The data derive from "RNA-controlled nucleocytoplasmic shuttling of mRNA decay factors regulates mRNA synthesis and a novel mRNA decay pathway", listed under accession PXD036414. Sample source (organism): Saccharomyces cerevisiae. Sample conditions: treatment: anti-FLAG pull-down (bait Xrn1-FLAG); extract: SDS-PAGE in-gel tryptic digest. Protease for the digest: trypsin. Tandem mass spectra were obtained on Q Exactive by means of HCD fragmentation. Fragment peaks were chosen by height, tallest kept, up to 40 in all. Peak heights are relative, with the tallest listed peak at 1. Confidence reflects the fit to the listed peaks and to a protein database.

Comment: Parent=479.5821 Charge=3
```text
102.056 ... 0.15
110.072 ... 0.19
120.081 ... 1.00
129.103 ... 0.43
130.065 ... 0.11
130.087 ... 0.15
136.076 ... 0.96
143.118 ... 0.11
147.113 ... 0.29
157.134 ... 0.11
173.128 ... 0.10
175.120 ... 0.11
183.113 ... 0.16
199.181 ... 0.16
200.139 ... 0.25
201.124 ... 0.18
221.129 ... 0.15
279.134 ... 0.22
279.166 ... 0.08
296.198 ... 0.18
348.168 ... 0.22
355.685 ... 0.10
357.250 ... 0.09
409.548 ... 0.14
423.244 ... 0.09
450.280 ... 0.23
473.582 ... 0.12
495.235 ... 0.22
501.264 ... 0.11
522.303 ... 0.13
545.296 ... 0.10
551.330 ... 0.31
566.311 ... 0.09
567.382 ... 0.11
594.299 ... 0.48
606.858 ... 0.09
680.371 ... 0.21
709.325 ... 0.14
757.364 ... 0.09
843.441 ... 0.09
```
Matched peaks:
immonium E	102.06
immonium H	110.07
immonium F	120.08
y1-H2O+	129.10
y1-NH3+	130.09
immonium Y	136.08
y1+	147.11
a2+	183.11
b3+	348.17
y9+++	409.55
y3+	450.28
precursor-H2O+++	473.58
b4+	495.24
y8++	545.30
y4+	551.33
a5+	566.31
b5+	594.30
y5+	680.37
b6+	757.36
y6+	843.44
Top candidate: [Gln->pyro-Glu]-QVHFVYETFRK
Reliability: 0.99
Other contenders: nothing close
Backbone bonds with an ion: 8 of 10
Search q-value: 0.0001